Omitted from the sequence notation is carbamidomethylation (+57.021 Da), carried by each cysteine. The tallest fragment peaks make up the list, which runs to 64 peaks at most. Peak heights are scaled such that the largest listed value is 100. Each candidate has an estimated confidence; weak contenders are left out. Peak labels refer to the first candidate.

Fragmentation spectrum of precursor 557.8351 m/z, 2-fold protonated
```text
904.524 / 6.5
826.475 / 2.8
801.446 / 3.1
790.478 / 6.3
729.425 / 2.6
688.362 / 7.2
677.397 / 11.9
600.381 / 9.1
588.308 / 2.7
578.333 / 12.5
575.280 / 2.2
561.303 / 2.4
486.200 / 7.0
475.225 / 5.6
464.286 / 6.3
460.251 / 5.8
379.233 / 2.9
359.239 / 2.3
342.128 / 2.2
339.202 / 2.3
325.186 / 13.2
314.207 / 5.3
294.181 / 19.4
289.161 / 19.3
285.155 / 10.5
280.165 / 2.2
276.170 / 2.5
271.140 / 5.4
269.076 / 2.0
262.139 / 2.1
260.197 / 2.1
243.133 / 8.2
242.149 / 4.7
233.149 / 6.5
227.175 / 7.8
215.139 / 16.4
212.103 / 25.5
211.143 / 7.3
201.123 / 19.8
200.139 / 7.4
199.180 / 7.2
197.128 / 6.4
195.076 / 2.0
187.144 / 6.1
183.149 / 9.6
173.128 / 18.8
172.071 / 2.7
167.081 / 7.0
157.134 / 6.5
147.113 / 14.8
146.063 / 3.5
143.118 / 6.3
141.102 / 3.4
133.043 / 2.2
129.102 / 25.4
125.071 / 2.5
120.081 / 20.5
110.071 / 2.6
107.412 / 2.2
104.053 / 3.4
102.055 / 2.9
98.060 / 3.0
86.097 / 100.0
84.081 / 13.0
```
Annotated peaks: 147.113 y1, 294.181 y2, 464.286 y4, 578.333 y5, 677.397 y6, 339.202 y6(2+), 790.478 y7, 904.524 y8, 211.143 b2, 325.186 b3, 129.102 y1-H2O, 276.170 y2-H2O, 561.303 y5-NH3, 183.149 a2, 172.071 NG internal, 212.103 PN internal, 271.140 VNG internal, 285.155 NGI internal, 84.081 immonium K-NH3, 86.097 immonium L/I, 120.081 immonium F
Suggested sequence: LPNLVNGIFK (confident)
Elemental formula: C53H87N13O13 | Monoisotopic mass: 1113.6546 Da | Precursor error: +0.9 ppm | Explained intensity: 56% | Backbone bonds with an ion: 7 of 9 | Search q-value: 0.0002 | Organism: Saccharomyces cerevisiae | Peptide ends: one end was not made by the enzyme | Residues the ladder does not order: L1-P2, G7-I8

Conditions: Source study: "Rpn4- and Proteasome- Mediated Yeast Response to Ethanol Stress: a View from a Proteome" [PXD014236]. Species: Saccharomyces cerevisiae. Recorded for this sample: medium: YPD. Proteins were subjected to digestion with trypsin. Spectrometer: Q Exactive HF.